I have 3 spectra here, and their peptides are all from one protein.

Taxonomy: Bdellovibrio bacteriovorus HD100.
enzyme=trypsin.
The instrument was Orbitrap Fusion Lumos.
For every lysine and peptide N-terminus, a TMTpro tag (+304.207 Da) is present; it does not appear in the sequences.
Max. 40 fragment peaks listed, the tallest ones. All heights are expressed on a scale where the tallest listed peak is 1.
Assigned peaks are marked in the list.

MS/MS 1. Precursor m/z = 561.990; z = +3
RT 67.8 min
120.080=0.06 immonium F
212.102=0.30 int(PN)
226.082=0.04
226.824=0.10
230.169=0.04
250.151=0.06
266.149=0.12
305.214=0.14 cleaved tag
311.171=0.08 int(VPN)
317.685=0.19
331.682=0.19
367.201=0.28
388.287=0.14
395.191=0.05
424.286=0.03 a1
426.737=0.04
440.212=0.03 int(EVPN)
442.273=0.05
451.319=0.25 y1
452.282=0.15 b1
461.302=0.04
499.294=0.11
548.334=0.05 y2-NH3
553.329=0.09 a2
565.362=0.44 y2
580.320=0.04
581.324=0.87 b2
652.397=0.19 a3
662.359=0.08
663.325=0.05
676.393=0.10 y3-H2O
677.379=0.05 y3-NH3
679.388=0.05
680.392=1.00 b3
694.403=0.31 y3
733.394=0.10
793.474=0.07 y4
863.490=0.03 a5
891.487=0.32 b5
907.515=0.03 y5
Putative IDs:
* FEVPNVENK (0.99)

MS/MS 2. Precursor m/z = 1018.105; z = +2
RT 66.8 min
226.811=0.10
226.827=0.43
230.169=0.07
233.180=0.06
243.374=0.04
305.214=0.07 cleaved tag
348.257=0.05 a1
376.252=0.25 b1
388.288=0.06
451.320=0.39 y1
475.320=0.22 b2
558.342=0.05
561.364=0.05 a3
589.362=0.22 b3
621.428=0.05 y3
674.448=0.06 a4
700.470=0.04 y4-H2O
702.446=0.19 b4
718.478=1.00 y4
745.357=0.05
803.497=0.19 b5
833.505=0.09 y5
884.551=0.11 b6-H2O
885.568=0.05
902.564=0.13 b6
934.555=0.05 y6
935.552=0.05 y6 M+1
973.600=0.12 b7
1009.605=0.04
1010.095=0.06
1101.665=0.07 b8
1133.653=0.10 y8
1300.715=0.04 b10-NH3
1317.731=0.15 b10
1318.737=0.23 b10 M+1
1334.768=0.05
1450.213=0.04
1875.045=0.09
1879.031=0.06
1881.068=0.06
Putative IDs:
* AVNLTVAQTDPGIK (0.99)

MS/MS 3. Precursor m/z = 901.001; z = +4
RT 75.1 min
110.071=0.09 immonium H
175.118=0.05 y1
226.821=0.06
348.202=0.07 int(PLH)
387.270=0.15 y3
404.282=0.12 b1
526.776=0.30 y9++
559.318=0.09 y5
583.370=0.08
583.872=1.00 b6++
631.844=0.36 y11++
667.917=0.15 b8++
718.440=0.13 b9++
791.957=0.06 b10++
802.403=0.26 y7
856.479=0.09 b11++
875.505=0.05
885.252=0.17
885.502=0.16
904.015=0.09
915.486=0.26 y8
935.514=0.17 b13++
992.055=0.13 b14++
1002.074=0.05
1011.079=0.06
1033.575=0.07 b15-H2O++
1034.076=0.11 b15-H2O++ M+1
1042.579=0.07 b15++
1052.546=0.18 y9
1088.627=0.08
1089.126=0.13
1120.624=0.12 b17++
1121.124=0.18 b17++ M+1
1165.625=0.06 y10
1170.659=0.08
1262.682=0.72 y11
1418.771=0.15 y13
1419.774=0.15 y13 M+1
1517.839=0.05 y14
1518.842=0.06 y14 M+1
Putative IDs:
* VTGATKPATM(+15.99)ETGLTVGVPLHINEGDVLR (0.99)

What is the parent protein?
Elongation factor P (efp, Q6MKB4).

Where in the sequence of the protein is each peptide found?
FEVPNVENK (60-68), AVNLTVAQTDPGIK (128-141), VTGATKPATMETGLTVGVPLHINEGDVLR (145-173).

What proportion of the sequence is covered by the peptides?
The sequence coverage is 52 of 188 residues, equal to 28%.